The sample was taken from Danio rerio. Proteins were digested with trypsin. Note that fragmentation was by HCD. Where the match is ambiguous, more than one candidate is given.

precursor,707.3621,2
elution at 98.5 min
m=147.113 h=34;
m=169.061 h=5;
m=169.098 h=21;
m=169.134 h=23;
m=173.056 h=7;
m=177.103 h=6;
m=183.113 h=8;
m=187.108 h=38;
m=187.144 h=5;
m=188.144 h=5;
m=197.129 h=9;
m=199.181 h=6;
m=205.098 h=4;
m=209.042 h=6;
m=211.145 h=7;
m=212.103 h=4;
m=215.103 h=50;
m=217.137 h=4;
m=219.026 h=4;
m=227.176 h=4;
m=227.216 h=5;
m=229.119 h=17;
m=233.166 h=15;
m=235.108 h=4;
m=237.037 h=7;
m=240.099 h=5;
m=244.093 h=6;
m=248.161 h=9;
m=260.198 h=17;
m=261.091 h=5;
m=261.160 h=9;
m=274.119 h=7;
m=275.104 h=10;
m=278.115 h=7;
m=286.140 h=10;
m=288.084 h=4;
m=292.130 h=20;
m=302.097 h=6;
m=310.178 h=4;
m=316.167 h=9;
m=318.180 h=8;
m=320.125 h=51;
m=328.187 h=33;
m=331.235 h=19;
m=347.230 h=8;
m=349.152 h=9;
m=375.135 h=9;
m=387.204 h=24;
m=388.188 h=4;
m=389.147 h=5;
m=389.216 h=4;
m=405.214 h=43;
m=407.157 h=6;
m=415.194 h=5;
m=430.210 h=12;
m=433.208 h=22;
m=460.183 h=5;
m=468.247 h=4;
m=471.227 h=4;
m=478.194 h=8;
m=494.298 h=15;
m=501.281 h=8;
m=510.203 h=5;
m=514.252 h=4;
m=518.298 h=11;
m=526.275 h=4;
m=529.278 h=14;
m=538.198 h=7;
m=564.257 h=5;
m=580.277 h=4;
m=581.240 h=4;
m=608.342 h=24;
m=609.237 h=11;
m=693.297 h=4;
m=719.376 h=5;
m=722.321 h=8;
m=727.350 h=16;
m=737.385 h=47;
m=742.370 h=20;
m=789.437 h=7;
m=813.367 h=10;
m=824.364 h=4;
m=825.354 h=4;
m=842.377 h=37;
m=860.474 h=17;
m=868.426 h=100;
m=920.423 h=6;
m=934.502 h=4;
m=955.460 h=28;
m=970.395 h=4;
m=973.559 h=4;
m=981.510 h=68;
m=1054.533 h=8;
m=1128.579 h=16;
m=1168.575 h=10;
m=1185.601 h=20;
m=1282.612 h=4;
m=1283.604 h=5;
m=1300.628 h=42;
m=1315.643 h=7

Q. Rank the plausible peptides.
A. LN[Deamidated]GFLMENYALK
ID confidence: firm, 99%

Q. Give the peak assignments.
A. 147.113 [y1], 260.198 [y2], 331.235 [y3], 494.298 [y4], 608.342 [y5], 737.385 [y6], 868.426 [y7], 981.510 [y8], 1128.579 [y9], 1185.601 [y10], 1300.628 [y11], 229.119 [b2], 286.140 [b3], 433.208 [b4], 920.423 [b8], 719.376 [y6-H2O], 1168.575 [y10-NH3], 1282.612 [y11-H2O], 1283.604 [y11-NH3], 415.194 [b4-H2O], 405.214 [a4], 318.180 [int(GFL)], 320.125 [int(N[Deamidated]GF)], 349.152 [int(NYA)], 375.135 [int(MEN)], 389.147 [int(ENY-H2O)], 407.157 [int(ENY)], 478.194 [int(ENYA)], 538.198 [int(MENY)]

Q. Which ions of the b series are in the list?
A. b2, b3, b4 and b8.

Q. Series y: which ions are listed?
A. y1, y2, y3, y4, y5, y6, y7, y8, y9, y10 and y11.

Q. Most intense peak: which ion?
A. The ion y7 gives the peak at m/z 868.426; it corresponds to the last 7 residues (MENYALK), charge 1+.

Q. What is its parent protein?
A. Insulin-like growth factor 2 mRNA-binding protein 3 (igf2bp3, Q9PW80), residues 139 to 150.